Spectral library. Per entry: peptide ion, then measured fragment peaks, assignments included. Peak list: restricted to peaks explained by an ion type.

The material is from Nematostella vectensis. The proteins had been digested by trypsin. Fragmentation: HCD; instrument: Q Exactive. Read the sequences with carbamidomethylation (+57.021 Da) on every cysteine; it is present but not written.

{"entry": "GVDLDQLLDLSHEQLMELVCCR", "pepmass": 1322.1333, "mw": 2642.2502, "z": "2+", "data": [[272.124, 0.161, "b3"], [495.180, 0.717, "y3"], [594.247, 0.373, "y4"], [628.293, 0.167, "b6"], [707.331, 0.474, "y5"], [741.378, 0.327, "b7"], [854.465, 0.192, "b8"], [951.948, 0.124, "y15^2"], [967.412, 0.418, "y7"], [969.488, 0.257, "b9"], [1008.488, 0.228, "y16^2"], [1063.513, 0.149, "y17-H2O^2"], [1064.007, 0.391, "y17-NH3^2"], [1072.518, 0.426, "y17^2"], [1080.495, 0.296, "y8"], [1082.568, 0.124, "b10"], [1130.033, 0.167, "y18^2"], [1186.574, 0.411, "y19^2"], [1208.556, 0.453, "y9"], [1244.092, 0.187, "y20^2"], [1306.666, 0.121, "b12"], [1313.135, 0.506, "parent-H2O^2"], [1337.600, 0.529, "y10"], [1435.704, 0.221, "b13"], [1474.656, 0.713, "y11"], [1561.690, 1.000, "y12"], [1674.775, 0.697, "y13"], [1789.802, 0.777, "y14"], [1807.887, 0.146, "b16"], [1902.890, 0.481, "y15"], [1936.920, 0.189, "b17"], [2015.976, 0.162, "y16"], [2050.013, 0.145, "b18"], [2149.094, 0.211, "b19"]]}
Confidence in the match: confident

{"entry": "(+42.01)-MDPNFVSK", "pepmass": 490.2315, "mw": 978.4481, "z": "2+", "data": [[70.066, 0.245, "Imm-P"], [72.082, 0.145, "Imm-V"], [84.081, 0.113, "Imm-K-NH3"], [87.056, 0.057, "Imm-N"], [88.040, 0.149, "Imm-D"], [104.053, 0.589, "Imm-M"], [129.102, 0.137, "y1-H2O"], [130.086, 0.093, "y1-NH3"], [146.063, 1.000, "a1"], [147.113, 0.186, "y1"], [174.059, 0.799, "b1"], [185.091, 0.058, "internal-DP-CO"], [212.103, 0.189, "internal-PN"], [213.087, 0.029, "internal-DP"], [234.145, 0.254, "y2"], [289.084, 0.056, "b2"], [327.130, 0.067, "internal-DPN"], [333.212, 0.100, "y3"], [337.679, 0.033, "y6-NH3^2"], [346.192, 0.364, "y6^2"], [359.171, 0.224, "internal-PNF"], [403.705, 0.057, "y7^2"], [458.240, 0.068, "internal-PNFV"], [474.197, 0.129, "internal-DPNF"], [480.283, 0.142, "y4"], [594.324, 0.150, "y5"], [691.377, 0.427, "y6"], [806.403, 0.098, "y7"]]}
Confidence in the match: confident

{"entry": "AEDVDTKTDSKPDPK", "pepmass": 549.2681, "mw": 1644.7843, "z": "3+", "data": [[129.102, 0.464, "y1-H2O"], [130.087, 0.037, "y1-NH3"], [147.112, 0.172, "y1"], [173.092, 0.340, "a2"], [187.107, 0.057, "internal-DV-CO"], [201.087, 0.254, "b2"], [213.086, 0.029, "internal-PD"], [215.103, 0.029, "internal-DV"], [216.135, 0.028, "internal-SK"], [217.083, 0.029, "internal-DT"], [226.155, 0.172, "y2-H2O"], [244.165, 1.000, "y2"], [316.113, 0.179, "b3"], [456.246, 0.040, "y4"], [616.314, 0.036, "y11^2"], [644.295, 0.036, "b12^2"], [665.845, 0.043, "y12^2"], [701.816, 0.149, "b13^2"], [723.354, 0.103, "y13^2"], [723.858, 0.105, "y13^2+i"], [887.439, 0.040, "y8"], [975.426, 0.032, "b9"]]}
Confidence in the match: confident